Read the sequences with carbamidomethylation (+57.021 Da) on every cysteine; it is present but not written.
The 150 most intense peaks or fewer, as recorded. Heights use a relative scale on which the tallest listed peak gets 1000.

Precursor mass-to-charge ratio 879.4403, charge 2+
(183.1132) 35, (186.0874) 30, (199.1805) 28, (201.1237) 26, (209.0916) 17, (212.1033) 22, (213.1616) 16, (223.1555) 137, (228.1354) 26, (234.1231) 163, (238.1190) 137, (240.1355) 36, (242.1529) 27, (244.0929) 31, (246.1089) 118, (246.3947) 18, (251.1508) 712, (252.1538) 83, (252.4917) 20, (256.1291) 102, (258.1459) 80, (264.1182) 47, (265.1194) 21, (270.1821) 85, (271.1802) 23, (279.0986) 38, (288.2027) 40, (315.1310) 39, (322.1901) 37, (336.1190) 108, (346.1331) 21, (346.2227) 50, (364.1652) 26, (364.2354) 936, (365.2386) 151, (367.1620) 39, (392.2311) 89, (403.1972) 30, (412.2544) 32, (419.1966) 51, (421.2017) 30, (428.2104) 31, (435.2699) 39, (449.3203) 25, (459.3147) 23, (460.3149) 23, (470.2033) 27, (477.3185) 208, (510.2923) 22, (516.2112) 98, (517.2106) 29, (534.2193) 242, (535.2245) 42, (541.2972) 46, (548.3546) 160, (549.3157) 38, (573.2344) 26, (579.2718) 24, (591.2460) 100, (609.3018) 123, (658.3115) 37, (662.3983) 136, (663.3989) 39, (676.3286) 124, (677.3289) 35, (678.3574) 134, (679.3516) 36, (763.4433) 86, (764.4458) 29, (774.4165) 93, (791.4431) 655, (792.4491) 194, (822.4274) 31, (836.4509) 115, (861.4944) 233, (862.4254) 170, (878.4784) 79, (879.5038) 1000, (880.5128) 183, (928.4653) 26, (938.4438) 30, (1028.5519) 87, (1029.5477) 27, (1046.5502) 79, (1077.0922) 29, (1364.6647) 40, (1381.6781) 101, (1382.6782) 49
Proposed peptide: LHLIANEPGTYDGISAS (very strong, 99%)
Modified residues: none | Calculated mass: 1756.8632 Da | Cleavages seen: 9 of 16 | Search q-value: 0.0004 | Termini: one end was not made by the enzyme | Residues whose order the peaks leave open: L1-H2, P8-T10, Y11-G13, S15-S17
Fragment ions:
- 364.2354: b3
- 251.1508: b2
- 791.4431: b7
- 534.2193: int PGTYD
- 477.3185: b4
- 792.4491: b7 13C
- 548.3546: b5
- 365.2386: b3 13C
- 238.1190: int PGT-H2O
- 223.1555: a2
- 662.3983: b6
- 246.1089: y3-H2O
- 336.1190: int YDG
- 256.1291: int PGT
- 1381.6781: b13
- 774.4165: b7-NH3
- 1028.5519: b10-H2O
- 763.4433: a7
- 252.1538: b2 13C
- 258.1459: int GIS
- 1046.5502: b10
- 346.2227: b3-H2O
- 1382.6782: b13 13C
- 264.1182: y3
- 535.2245: int PGTYD 13C
- 1364.6647: b13-NH3
- 663.3989: b6 13C
- 315.1310: int ANE
- 435.2699: int HLIA
- 279.0986: int YD
- 240.1355: int GIS-H2O
- 183.1132: int IS-H2O
- 412.2544: int LIAN
- 244.0929: int NE
- 186.0874: int AN
- 764.4458: a7 13C
- 1029.5477: b10-H2O 13C
- 201.1237: int IS
- 449.3203: a4
- 459.3147: b4-H2O
- 265.1194: int TY

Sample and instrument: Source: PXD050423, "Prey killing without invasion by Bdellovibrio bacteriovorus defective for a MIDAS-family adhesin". Conditions of this sample: organism: Escherichia coli prey with Bdellovibrio bacteriovorus predator; strain: B. bacteriovorus HD100 Δbd0875 on E. coli S17-1; material: empty bdelloplasts enriched by Percoll gradient; genotype: predator deletion of bd0875 (MIDAS adhesin). The sample was digested using trypsin. Fragmentation: HCD; instrument: Q Exactive.